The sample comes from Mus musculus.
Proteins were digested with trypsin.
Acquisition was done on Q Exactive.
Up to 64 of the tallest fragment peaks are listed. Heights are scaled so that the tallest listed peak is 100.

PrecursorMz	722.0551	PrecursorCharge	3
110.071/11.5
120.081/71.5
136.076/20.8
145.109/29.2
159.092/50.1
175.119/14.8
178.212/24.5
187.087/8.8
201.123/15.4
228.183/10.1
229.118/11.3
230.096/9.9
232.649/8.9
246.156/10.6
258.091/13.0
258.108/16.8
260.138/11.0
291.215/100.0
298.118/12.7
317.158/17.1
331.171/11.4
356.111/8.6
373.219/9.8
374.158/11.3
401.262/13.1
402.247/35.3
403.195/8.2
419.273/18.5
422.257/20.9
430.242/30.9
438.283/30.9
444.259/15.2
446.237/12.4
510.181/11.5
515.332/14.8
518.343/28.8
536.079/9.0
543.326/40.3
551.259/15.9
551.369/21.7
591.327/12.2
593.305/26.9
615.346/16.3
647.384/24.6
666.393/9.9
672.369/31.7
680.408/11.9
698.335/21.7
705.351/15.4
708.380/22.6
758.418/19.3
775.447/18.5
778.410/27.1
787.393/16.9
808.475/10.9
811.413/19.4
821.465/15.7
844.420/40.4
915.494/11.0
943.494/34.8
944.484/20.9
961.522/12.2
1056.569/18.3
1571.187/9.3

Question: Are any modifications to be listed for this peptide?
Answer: Reportable modification: yes; an iTRAQ 4-plex tag on the N-terminus, deamidation on N6 and an iTRAQ 4-plex tag on K16.

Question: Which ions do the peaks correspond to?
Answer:
ion	m/z
y1	291.215
y2	419.273
y3	518.343
y4	647.384
y5	775.447
y6	961.522
b2	317.158
b3	430.242
b4	543.326
b5	672.369
b6	787.393
b7	844.420
b8	943.494
b9	1056.569
y2-H2O	401.262
y5-NH3	758.418
y14-H2O 2+	915.494
a3	402.247
a4	515.332
internal-DL-CO	201.123
internal-DL	229.118
internal-QE	258.108
Imm-F	120.081
Imm-W	159.092
tag ion	145.109

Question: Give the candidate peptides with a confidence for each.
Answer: [+144.1021]-GDLLEN[+0.9840]GVLFWQEVQK[+144.1021]
Conf.: 99%